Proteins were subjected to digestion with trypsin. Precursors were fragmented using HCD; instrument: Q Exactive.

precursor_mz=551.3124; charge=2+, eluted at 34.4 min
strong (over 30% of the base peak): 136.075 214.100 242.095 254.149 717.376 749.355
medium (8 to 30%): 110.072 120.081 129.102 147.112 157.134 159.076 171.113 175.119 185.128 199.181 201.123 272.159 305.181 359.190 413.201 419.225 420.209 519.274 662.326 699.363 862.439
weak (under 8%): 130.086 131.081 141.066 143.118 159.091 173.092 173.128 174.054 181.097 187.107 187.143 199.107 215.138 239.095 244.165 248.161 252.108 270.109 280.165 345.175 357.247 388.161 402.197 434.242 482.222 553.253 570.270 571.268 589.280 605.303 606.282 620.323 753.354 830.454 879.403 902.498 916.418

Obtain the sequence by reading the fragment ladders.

Precursor record: m/z 551.3124 | charge 2+ | neutral mass 1100.610 Da.

We read the y series from the C-terminus, starting from water plus a proton (19.018):
y1 147.112: +128.094 = K
y3 305.181: +158.069 = a gap (could be A + S, or G + T, in either order)
y4 420.209: +115.028 = D
y5 519.274: +99.065 = V
y6 620.323: +101.049 = T
y7 717.376: +97.053 = P
y8 830.454: +113.078 = L/I
Subtract the last y ion from the whole peptide (MH+): 271.16 = a gap of unknown composition

b ladder (N-terminus first), start = proton (1.007):
b2 159.076: +158.069 = a gap (could be A + S, or G + T, in either order)
b3 272.159: +113.083 = L/I

Result: [158.069 Da]LLPTVD[158.069 Da]K, incomplete where a mass is shown. Each L may be isoleucine.

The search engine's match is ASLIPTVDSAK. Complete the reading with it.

Gap 158.069 -> AS (158.069)
Gap 158.069 -> SA (158.069)
Whole peptide: calculated 1100.608 Da, measured 1100.610.

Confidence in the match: firm, 99%
What each peak is:
129.102,y1-H2O
130.086,y1-NH3
131.081,a2
141.066,b2-H2O
147.112,y1
159.076,b2
201.123,y2-NH3
244.165,a3
254.149,b3-H2O
272.159,b3
305.181,y3
359.190,y7(2+)
402.197,y4-H2O
413.201,internal PTVD
420.209,y4
519.274,y5
571.268,internal PTVDSA
620.323,y6
699.363,y7-H2O
717.376,y7
830.454,y8